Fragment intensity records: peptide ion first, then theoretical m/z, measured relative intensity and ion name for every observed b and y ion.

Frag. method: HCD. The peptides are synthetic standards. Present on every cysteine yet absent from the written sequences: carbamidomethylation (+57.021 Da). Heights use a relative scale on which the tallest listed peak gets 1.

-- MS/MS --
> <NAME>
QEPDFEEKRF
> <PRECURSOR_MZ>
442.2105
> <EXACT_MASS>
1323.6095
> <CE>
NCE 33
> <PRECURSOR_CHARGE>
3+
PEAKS
  166.0863=0.32 y1
  225.6448=0.03 y3^2
  258.1085=0.11 b2
  290.1661=0.07 y4^2
  322.1874=0.23 y2
  354.6874=0.15 y5^2
  428.2216=0.53 y6^2
  450.2823=0.64 y3
  485.7351=0.60 y7^2
  534.2615=1.00 y8^2
  579.3250=0.83 y4
  708.3675=0.81 y5
  855.4359=0.62 y6
  970.4629=0.71 y7

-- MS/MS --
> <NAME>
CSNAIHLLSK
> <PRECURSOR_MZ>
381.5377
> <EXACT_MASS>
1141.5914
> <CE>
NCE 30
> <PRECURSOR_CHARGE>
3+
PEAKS
  147.1128=1.00 y1
  234.1448=0.90 y2
  248.0699=0.21 b2
  299.1896=0.74 y5^2
  342.1501=0.35 b6^2
  347.2289=0.67 y3
  355.7316=0.20 y6^2
  362.1129=0.25 b3
  391.2502=0.31 y7^2
  398.6922=0.04 b7^2
  433.1500=0.54 b4
  448.2716=0.18 y8^2
  460.3130=0.61 y4
  491.7876=0.11 y9^2
  546.2341=0.11 b5
  597.3719=0.94 y5
  683.2930=0.06 b6
  710.4559=0.23 y6
  781.4930=0.17 y7

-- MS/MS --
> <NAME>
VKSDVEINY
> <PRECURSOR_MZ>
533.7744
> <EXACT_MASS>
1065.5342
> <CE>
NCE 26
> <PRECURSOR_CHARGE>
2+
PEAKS
  182.0812=1.00 y1
  228.1707=0.11 b2
  296.1241=0.63 y2
  329.6740=0.05 b6^2
  386.2160=0.06 b7^2
  409.2082=0.07 y3
  430.2296=0.13 b4
  443.2375=0.06 b8^2
  529.2980=0.22 b5
  538.2507=0.07 y4
  658.3406=0.69 b6
  771.4247=0.76 b7
  885.4677=0.69 b8
  967.4731=0.06 y8